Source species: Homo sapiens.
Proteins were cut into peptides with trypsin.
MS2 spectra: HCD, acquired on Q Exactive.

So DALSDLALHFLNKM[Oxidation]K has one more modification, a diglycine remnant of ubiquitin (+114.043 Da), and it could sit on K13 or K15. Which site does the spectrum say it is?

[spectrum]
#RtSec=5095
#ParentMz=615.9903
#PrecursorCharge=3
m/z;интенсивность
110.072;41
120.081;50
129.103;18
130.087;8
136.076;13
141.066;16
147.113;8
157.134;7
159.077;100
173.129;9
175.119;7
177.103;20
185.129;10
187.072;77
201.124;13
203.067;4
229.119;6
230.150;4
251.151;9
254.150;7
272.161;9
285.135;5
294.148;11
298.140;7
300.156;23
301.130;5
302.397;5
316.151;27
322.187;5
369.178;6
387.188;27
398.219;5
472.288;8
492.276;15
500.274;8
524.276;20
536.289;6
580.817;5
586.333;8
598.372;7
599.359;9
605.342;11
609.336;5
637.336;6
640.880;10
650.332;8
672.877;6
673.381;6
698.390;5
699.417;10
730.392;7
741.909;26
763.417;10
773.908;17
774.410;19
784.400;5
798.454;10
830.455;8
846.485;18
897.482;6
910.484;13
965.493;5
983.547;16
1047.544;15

The position is K13, as in DALSDLALHFLNK[GG]M[Oxidation]K. The modification must be on K13, not on K15, to fit y1 at 147.113 and y2 at 294.148.

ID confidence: 99%
Annotation:
110.072  immonium H
120.081  immonium F
129.103  y1-H2O
130.087  y1-NH3
147.113  y1
157.134  AL-CO internal
159.077  a2
173.129  LS-CO internal
185.129  AL internal
187.072  b2
201.124  LS internal
203.067  SD internal
229.119  DL internal
230.150  y2-CH4SO
251.151  LH internal
272.161  a3
285.135  HF internal
294.148  y2
298.140  LSD-H2O internal
300.156  b3
316.151  LSD internal
322.187  ALH internal
369.178  b4-H2O
387.188  b4
398.219  LHF internal
472.288  y3-CH4SO
492.276  y7-CH4SO(2+)
524.276  y7(2+)
536.289  y3
580.817  y8(2+)
586.333  y4-CH4SO
640.880  y10-CH4SO(2+)
650.332  y4
672.877  y10(2+)
673.381  y10(2+) isotope
698.390  y11-CH4SO(2+)
699.417  y5-CH4SO
730.392  y11(2+)
741.909  y12-CH4SO(2+)
763.417  y5
773.908  y12(2+)
774.410  y12(2+) isotope
798.454  y13-CH4SO(2+)
830.455  y13(2+)
846.485  y6-CH4SO
910.484  y6
983.547  y7-CH4SO
1047.544  y7